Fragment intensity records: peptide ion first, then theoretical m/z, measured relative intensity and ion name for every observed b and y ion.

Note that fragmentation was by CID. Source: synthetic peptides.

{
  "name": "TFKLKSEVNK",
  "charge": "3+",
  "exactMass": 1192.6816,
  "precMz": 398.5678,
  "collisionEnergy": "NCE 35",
  "peaks": [[147.113, 4.00, "y1+"], [189.113, 2.00, "b3++"], [249.123, 10.00, "b2+"], [261.156, 3.00, "y2+"], [288.653, 6.00, "y5++"], [309.702, 9.00, "b5++"], [352.701, 2.00, "y6++"], [353.218, 4.00, "b6++"], [360.224, 12.00, "y3+"], [377.218, 4.00, "b3+"], [409.243, 12.00, "y7++"], [417.740, 2.00, "b7++"], [467.274, 2.00, "b8++"], [473.290, 100.00, "y8++"], [489.267, 7.00, "y4+"], [490.302, 7.00, "b4+"], [524.295, 7.00, "b9++"], [546.824, 18.01, "y9++"], [576.299, 13.00, "y5+"], [618.397, 7.00, "b5+"], [704.394, 2.00, "y6+"], [817.478, 4.00, "y7+"]]
}

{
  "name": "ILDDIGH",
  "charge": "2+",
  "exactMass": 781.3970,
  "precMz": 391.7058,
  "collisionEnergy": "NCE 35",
  "peaks": [[213.098, 2.00, "y2+"], [227.175, 35.01, "b2+"], [326.182, 4.00, "y3+"], [342.202, 4.00, "b3+"], [441.209, 5.00, "y4+"], [457.229, 3.00, "b4+"], [556.236, 100.00, "y5+"], [669.320, 12.00, "y6+"]]
}

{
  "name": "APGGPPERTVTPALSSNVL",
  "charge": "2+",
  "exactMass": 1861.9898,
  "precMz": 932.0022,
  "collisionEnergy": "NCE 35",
  "peaks": [[519.277, 2.00, "y5+"], [606.288, 1.00, "b7+"], [616.325, 3.00, "b13++"], [632.361, 3.00, "y6+"], [672.867, 4.00, "b14++"], [716.383, 7.00, "b15++"], [742.409, 3.00, "y14++"], [759.899, 4.00, "b16++"], [762.389, 1.00, "b8+"], [790.936, 13.00, "y15++"], [800.451, 30.00, "y8+"], [816.921, 38.99, "b17++"], [819.446, 2.00, "y16++"], [863.437, 2.00, "b9+"], [866.455, 100.00, "b18++"], [896.484, 4.00, "y18++"], [901.499, 11.00, "y9+"], [962.505, 18.01, "b10+"], [1063.553, 42.99, "b11+"], [1160.606, 1.00, "b12+"], [1231.643, 9.00, "b13+"], [1257.716, 2.00, "y12+"], [1344.727, 18.99, "b14+"], [1431.759, 3.00, "b15+"], [1518.791, 1.00, "b16+"]]
}

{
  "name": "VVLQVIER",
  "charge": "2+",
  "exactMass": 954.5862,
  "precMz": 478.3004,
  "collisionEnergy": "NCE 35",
  "peaks": [[175.119, 5.00, "y1+"], [199.144, 36.01, "b2+"], [304.162, 13.00, "y2+"], [312.228, 11.00, "b3+"], [379.232, 52.98, "y6++"], [417.246, 25.00, "y3+"], [428.766, 3.00, "y7++"], [440.287, 10.00, "b4+"], [516.314, 30.00, "y4+"], [539.355, 14.00, "b5+"], [644.373, 34.01, "y5+"], [652.439, 7.00, "b6+"], [757.457, 100.00, "y6+"], [781.482, 5.00, "b7+"], [856.525, 3.00, "y7+"]]
}